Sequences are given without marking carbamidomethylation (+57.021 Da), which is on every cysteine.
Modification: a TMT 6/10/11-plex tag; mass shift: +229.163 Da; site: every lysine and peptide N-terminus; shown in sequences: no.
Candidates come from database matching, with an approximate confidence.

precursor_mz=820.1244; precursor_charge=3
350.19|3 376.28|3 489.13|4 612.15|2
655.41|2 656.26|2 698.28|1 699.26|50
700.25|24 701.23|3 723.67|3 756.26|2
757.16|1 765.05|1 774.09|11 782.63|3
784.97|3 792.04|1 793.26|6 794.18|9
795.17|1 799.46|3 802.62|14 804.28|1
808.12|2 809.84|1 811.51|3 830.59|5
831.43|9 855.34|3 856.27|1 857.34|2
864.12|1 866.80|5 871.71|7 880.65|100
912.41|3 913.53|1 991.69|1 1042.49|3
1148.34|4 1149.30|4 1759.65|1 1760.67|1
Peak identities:
- b15^2, 880.65
- y4, 699.26
- y4 isotope, 700.25
- b13^2, 802.62
- b12^2, 774.09
- b13-17^2, 794.18
- b13-18^2, 793.26
- b14^2, 830.59
- b8, 1148.34
- y2, 489.13
- y4^2, 350.19
- y6, 855.34
- y7, 912.41
- b11^2, 723.67
- y11^2, 656.26
- y7 isotope, 913.53
- y6 isotope, 856.27
- b15, 1759.65
- b15 isotope, 1760.67
Call: TAQVQFDEPEATGGVPILK [0.90]
Chemical formula: C105[13C]8H182N24[15N]2O34; Share of listed intensity explained: 79%; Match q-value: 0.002; Precursor neutral mass: 2457.351 Da; Termini: one end was not made by the enzyme

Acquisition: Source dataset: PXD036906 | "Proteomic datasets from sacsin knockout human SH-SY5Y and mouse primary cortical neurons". The biological source of the sample is Mus musculus. Digestion was done with trypsin. Fragmentation by CID. Fragment m/z values are accurate only to about 0.5.